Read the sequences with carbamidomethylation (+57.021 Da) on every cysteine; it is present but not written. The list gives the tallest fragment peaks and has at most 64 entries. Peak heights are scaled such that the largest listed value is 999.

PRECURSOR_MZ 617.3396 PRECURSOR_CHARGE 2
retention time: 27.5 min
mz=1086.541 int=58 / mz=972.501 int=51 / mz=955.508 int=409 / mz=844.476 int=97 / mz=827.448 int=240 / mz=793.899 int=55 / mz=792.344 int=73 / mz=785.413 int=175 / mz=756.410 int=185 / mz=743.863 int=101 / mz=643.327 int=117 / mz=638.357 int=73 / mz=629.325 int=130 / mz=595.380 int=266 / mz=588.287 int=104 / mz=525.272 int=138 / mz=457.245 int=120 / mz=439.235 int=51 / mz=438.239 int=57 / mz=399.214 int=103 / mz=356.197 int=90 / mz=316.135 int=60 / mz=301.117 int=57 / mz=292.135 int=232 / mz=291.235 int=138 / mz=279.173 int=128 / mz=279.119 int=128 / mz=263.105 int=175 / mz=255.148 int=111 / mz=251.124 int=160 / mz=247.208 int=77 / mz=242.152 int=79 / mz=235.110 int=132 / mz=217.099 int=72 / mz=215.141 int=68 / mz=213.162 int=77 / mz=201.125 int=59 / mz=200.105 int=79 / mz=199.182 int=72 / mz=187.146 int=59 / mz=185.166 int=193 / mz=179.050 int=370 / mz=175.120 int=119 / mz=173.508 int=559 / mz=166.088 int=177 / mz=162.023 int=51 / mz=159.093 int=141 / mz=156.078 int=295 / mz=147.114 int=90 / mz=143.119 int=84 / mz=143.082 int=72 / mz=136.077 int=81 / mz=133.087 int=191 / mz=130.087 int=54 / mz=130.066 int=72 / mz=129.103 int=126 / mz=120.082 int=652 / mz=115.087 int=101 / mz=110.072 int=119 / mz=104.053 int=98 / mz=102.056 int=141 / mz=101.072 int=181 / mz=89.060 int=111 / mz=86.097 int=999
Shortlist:
  TLSHGFLAQIF [0.99]
PTMs: none; Precursor error: +7.5 ppm; Cleavages seen: 7 of 10; Source protein: Aspartokinase (HOM3, P10869); Location: 373-383; Species: Saccharomyces cerevisiae; Measured neutral mass: 1232.665 Da; Termini: one end was not made by the enzyme; Residues whose order the peaks leave open: T1-L2, S3-H4, G5-F6
Fragment ions: immonium L/I at 86.097, immonium Q at 101.072, immonium H at 110.072, immonium F at 120.082, y1 at 166.088, a2 at 187.146, b2 at 215.141, y2 at 279.173, b4 at 439.235, b6 at 643.327, b7 at 756.410, b8 at 827.448, b9 at 955.508

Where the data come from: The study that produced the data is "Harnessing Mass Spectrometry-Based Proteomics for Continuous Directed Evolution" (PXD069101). The sample was sourced from Saccharomyces cerevisiae. Conditions of this sample: method: nano C18 LC, Orbitrap Fusion DDA, label-free. The protein sample was treated with trypsin for digestion. Fragmentation was done with HCD.